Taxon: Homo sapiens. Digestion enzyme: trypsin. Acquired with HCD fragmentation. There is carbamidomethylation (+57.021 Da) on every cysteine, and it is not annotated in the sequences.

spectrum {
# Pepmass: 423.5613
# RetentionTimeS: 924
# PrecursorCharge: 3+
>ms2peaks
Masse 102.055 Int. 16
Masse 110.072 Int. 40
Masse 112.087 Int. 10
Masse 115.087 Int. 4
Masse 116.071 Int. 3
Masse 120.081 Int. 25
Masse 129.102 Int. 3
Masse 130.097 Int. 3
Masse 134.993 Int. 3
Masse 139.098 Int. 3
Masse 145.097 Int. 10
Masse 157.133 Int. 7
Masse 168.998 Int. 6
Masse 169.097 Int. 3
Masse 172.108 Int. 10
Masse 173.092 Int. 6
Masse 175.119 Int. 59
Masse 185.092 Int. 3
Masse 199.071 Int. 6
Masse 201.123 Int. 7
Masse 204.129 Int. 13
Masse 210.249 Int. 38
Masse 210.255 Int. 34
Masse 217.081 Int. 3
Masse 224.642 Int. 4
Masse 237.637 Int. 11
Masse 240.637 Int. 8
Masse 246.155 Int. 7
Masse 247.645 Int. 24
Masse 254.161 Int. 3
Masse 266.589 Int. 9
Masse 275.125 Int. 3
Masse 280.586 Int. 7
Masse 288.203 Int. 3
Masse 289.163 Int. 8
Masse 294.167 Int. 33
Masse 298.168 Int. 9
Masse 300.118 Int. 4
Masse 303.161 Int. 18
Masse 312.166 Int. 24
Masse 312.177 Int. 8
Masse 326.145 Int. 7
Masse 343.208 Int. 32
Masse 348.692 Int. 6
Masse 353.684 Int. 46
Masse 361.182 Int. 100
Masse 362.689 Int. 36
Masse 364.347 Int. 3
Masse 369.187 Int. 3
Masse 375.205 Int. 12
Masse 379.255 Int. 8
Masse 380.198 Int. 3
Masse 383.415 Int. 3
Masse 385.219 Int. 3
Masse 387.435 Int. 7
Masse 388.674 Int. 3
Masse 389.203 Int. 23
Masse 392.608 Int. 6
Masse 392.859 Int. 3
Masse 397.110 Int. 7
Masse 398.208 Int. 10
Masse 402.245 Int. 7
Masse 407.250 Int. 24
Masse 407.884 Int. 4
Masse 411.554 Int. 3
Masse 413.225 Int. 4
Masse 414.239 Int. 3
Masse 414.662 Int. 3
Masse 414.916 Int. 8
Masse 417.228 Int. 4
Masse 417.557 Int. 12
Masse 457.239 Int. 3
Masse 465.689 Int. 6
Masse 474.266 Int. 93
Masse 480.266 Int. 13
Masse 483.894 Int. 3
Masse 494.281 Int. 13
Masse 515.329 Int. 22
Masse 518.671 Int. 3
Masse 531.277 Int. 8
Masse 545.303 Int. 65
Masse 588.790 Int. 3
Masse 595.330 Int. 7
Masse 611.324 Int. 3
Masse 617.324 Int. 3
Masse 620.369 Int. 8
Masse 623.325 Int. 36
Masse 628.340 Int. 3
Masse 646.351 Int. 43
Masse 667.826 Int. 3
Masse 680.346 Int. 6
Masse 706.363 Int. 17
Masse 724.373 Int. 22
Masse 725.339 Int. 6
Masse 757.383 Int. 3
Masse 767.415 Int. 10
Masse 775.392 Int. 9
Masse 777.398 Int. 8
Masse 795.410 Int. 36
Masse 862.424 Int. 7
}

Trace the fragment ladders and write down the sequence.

The precursor at m/z 423.5613, charge 3+, has a neutral mass of 1267.662 Da.

y ions in order from the C-terminus, measured from water plus a proton (19.018):
y1 175.119: +156.101 = R
y? 361.182: +186.063 = a gap that fits W, or A + D, or E + G (order open)
y? 474.266: +113.084 = L/I
y? 545.303: +71.037 = A
y? 646.351: +101.048 = T
y? 775.392: +129.041 = E
y? 862.424: +87.032 = S
From the end of the y ladder to the whole peptide (MH+): 406.25 = a stretch of undetermined residues

b ions, from the N-terminus, starting at a proton (1.007):
b2 294.167: +293.160 = a gap that fits H + R (order open)
b3 407.250: +113.083 = L/I
b4 494.281: +87.031 = S
b5 623.325: +129.044 = E
b6 724.373: +101.048 = T
b7 795.410: +71.037 = A

Reading, N- to C-terminus: (293.160 Da)LSETAL(186.063 Da)R (unresolved stretches are given as masses). I and L are not distinguished.

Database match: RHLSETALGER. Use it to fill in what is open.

293.160 Da is RH, whose residues add up to 293.160.
186.063 Da is GE, whose residues add up to 186.064.
Its calculated mass is 1267.663 Da, and the precursor gives 1267.662.

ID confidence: 99%
Fragment assignments: y1 +R = 175.12, y3 +GE = 361.18, y4 +L = 474.27, y4++ = 237.64, y5 +A = 545.30, y6 +T = 646.35, y7 +E = 775.39, y8 +S = 862.42, b2 +RH = 294.17, b3 +L = 407.25, b3++ = 204.13, b4 +S = 494.28, b4++ = 247.65, b5 +E = 623.33, b5++ = 312.17, b6 +T = 724.37, b6++ = 362.69, b7 +A = 795.41, b7++ = 398.21, y4-NH3 = 457.24, y6-H2O = 628.34, y7-H2O = 757.38, b5-H2O++ = 303.16, b6-H2O = 706.36, b6-H2O++ = 353.68, b7-H2O = 777.40, b7-H2O++ = 389.20, a3 = 379.26, a5 = 595.33, a7 = 767.42, prec-H2O+++ = 417.56, int. TA-CO = 145.10, int. TA = 173.09, int. SE-H2O = 199.07, int. LS = 201.12, int. SE = 217.08, Imm-E = 102.06, Imm-H = 110.07, Imm-R-NH3 = 112.09